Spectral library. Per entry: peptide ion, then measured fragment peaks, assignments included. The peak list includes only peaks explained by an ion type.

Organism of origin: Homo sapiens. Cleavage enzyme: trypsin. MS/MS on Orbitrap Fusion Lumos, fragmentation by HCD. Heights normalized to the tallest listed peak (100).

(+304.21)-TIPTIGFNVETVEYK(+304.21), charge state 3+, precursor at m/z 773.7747
120.081 44 immonium F
136.076 4 immonium Y
173.128 8 int. TV-CO
177.102 13 int. GF-CO
186.123 11 int. NV-CO
201.123 5 int. TV
205.097 4 int. GF
214.118 4 int. NV
229.118 7 int. VE
262.118 9 int. FN
305.214 6 cleaved tag
312.155 10 int. VET-H2O
319.139 10 int. GFN
330.165 4 int. VET
369.213 6 int. PTIG
406.262 27 b1+
418.208 5 int. GFNV
432.224 6 int. IGFN
451.320 70 y1+
491.351 7 a2+
501.335 9 b2-H2O+
519.346 100 b2+
588.404 4 a3+
614.383 69 y2+
630.324 8 int. PTIGFN
699.436 22 b4-H2O+
717.446 58 b4+
725.414 13 y3-H2O+
743.425 75 y3+
802.535 8 a5+
812.519 11 b5-H2O+
830.530 45 b5+
842.493 22 y4+
887.551 65 b6+
943.542 23 y5+
1006.624 5 a7+
1034.620 18 b7+
1054.574 7 y6-H2O+
1072.584 18 y6+
1148.662 16 b8+
1247.731 5 b9+
ID confidence: secure